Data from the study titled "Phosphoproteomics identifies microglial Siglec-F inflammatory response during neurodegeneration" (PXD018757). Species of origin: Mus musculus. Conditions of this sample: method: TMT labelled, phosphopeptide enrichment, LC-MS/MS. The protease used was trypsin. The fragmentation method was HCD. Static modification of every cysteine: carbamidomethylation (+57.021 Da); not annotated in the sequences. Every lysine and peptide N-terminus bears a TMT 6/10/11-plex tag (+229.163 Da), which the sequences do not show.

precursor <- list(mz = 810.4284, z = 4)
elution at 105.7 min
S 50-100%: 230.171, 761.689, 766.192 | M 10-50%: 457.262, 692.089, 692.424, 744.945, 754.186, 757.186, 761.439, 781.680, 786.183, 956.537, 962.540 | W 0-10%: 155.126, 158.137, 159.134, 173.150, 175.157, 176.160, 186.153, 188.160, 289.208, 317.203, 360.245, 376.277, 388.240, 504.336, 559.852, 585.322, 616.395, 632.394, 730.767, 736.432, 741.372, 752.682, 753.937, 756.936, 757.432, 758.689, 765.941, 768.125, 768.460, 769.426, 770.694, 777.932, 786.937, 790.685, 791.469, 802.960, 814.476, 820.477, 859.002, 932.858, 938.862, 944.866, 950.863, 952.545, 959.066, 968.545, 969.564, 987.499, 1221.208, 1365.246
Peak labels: 376.277 -> y1, 504.336 -> y2, 632.394 -> y3, 761.439 -> y4, 559.852 -> y5(2+), 616.395 -> y6(2+), 744.945 -> y8(2+), 859.002 -> y10(2+), 692.089 -> y11(3+), 768.125 -> y13(3+), 317.203 -> b1, 388.240 -> b2, 736.432 -> y8-NH3(2+), 457.262 -> b3-H3PO4, 585.322 -> b4-H3PO4, 289.208 -> a1, 360.245 -> a2, 230.171 -> tag ion, 692.424 -> y11(3+) 13C, 768.460 -> y13(3+) 13C
Candidate: SAS[Phospho]QS[Phospho]SLDKLDQELKEQQK
Match confidence: 0.45
Alternatives: SAS[Phospho]QSS[Phospho]LDKLDQELKEQQK, probability 0.45; SASQS[Phospho]S[Phospho]LDKLDQELKEQQK, probability 0.05
The doubt is over which residue is modified.
Protein: C-Jun-amino-terminal kinase-interacting protein 4 (Spag9, Q58A65)
Observed mass: 3237.684 Da